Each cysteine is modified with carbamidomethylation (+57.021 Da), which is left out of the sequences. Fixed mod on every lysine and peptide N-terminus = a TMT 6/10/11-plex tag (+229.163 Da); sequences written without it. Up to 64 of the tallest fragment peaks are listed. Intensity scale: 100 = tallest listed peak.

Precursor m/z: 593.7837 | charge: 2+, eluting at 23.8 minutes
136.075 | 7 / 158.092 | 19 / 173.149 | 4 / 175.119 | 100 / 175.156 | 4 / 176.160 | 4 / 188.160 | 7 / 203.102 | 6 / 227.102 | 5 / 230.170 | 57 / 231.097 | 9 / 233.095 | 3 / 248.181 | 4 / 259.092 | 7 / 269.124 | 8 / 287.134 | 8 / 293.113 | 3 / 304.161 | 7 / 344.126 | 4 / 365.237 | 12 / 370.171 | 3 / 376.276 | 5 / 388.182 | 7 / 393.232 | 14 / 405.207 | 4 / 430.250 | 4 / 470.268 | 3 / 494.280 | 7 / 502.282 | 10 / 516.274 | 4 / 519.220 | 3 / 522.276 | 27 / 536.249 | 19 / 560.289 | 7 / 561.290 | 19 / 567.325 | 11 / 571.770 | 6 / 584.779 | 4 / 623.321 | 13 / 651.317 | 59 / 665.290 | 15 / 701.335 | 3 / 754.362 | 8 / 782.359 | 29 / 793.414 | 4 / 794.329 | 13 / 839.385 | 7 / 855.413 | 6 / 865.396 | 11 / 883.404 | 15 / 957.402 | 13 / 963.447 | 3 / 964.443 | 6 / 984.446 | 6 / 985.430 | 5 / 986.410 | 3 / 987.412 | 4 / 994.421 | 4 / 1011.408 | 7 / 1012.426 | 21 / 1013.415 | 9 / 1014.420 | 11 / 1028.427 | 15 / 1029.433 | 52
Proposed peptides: {"YEEMTER": "99%"}
Modified residues: only the fixed ones
Precursor error: -0.9 ppm
Share of listed intensity explained: 63%
Cleavages seen: 6 of 6
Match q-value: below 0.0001
Measured neutral mass: 1185.553 Da
Order not shown by the fragments: none
Identified fragments:
- 136.08: immonium Y
- 158.09: y1-NH3
- 175.12: y1
- 203.10: internal-TE-CO
- 230.17: intact tag
- 231.10: internal-TE
- 233.10: internal-MT
- 259.09: internal-EE
- 287.13: y2-NH3
- 304.16: y2
- 365.24: a1
- 388.18: y3-NH3
- 393.23: b1
- 405.21: y3
- 494.28: a2
- 519.22: y4-NH3
- 522.28: b2
- 536.25: y4
- 584.78: prec-H2O(2+)
- 623.32: a3
- 651.32: b3
- 665.29: y5
- 754.36: a4
- 782.36: b4
- 794.33: y6
- 855.41: a5
- 865.40: b5-H2O
- 883.40: b5

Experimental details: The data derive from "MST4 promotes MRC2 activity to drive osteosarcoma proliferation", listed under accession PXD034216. The sample originates from Homo sapiens. The sample: strain: SaOS-2; material: osteosarcoma cells; tmt mix: MST4 overexpression and empty vector control, three replicates each. The digestion used trypsin. The fragmentation method was HCD, and the measurements were made on Orbitrap Fusion.